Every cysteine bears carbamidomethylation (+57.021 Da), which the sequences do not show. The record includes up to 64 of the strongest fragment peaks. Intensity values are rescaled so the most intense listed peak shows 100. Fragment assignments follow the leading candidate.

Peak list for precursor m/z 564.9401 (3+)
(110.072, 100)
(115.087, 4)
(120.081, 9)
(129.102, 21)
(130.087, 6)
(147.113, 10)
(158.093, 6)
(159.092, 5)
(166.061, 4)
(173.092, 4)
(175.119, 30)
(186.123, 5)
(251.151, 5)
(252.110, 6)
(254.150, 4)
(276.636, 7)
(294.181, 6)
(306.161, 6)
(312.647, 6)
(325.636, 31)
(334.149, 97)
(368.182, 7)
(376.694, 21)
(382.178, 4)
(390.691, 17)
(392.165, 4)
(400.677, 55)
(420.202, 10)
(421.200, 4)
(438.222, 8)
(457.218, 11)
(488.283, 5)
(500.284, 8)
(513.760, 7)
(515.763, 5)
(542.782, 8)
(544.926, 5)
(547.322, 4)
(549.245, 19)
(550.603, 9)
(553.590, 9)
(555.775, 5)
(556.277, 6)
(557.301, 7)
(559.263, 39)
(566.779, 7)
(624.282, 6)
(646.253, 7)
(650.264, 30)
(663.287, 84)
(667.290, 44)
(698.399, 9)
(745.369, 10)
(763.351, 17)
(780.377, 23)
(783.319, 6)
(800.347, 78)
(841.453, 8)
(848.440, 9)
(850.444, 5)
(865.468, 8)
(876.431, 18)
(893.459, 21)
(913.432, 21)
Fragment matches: 175.119 y1 +R | 306.161 y2 +M | 420.202 y3 +N | 549.245 y4 +E | 663.287 y5 +N | 800.347 y6 +H | 400.677 y6++ | 913.432 y7 +I | 457.218 y7++ | 513.760 y8++ +I | 438.222 b3 +(+43.01)-RTH | 276.636 b4++ +N | 667.290 b5 +D | 334.149 b5++ | 780.377 b6 +I | 390.691 b6++ | 893.459 b7 +I | 515.763 b8++ +H | 158.093 y1-NH3 | 783.319 y6-NH3 | 392.165 y6-NH3++ | 650.264 b5-NH3 | 325.636 b5-NH3++ | 763.351 b6-NH3 | 382.178 b6-NH3++ | 876.431 b7-NH3 | 865.468 a7 | 559.263 precursor-NH3+++ | 251.151 internal-IH | 252.110 internal-HN | 110.072 immonium H
Proposed sequence: (+43.01)-RTHNDIIHNENMR
Certainty: high
Also possible: none close
Modified residues: carbamylation on the N-terminus; Theoretical neutral mass: 1691.7910 Da; Precursor neutral mass: 1691.798 Da; Stretches of unproven order: R1-H3

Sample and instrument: Sample from Homo sapiens. Conditions of this sample: material: cell line; strain: SNU119. Proteins were proteolysed with trypsin. MS2 fragmentation method: HCD.